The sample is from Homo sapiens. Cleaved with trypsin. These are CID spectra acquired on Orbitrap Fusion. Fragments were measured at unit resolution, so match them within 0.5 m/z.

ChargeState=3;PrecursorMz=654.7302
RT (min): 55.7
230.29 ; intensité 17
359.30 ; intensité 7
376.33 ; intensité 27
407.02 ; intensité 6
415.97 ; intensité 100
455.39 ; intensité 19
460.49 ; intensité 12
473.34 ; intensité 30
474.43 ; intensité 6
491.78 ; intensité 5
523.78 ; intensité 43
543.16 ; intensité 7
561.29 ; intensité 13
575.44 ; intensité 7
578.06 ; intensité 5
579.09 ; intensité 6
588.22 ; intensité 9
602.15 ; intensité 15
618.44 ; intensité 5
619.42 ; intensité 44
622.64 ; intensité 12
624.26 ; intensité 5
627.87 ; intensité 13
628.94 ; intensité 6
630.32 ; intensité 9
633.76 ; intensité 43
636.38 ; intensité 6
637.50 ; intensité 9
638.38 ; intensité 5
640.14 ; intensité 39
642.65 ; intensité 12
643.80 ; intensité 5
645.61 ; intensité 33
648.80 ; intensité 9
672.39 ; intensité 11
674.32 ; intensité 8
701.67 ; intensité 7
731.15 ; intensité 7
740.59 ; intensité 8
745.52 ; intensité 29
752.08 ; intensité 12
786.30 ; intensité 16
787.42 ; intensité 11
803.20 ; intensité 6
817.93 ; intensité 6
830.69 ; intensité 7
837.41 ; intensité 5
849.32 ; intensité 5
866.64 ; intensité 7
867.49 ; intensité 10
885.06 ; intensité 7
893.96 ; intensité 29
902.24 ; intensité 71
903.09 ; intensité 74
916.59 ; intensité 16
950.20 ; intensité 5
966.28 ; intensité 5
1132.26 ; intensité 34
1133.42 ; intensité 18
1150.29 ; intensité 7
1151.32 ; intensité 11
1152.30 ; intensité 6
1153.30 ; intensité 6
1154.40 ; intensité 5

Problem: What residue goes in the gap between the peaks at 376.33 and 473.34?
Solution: The gap comes to 97.01. The residue that fits is proline (P), residue mass 97.05.

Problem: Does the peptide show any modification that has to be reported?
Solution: Yes, it is modified: a TMT 6/10/11-plex tag on the N-terminus, a TMT 6/10/11-plex tag on K9 and a TMT 6/10/11-plex tag on K11.

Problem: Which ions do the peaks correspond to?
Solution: y_1 (376.33), y_2 (473.34), y_3 (830.69), y_3 2+ (415.97), y_5 2+ (523.78), y_6 2+ (588.22), y_8 2+ (701.67), y_9 2+ (752.08), b_3 (561.29), b_4 (674.32), b_6 (916.59), b_9 2+ (745.52), y_1-NH3 (359.30), y_2-H2O (455.39), parent-H2O 3+ (648.80), y_2 isotope (474.43)

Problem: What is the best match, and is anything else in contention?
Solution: (tmt)-TETIIETDK(tmt)PK(tmt) [firm, 99%]

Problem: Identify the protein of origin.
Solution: Coatomer subunit delta (ARCN1, P48444), residues 201 to 211.

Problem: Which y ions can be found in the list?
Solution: y1, y2, y3, y5, y6, y8 and y9.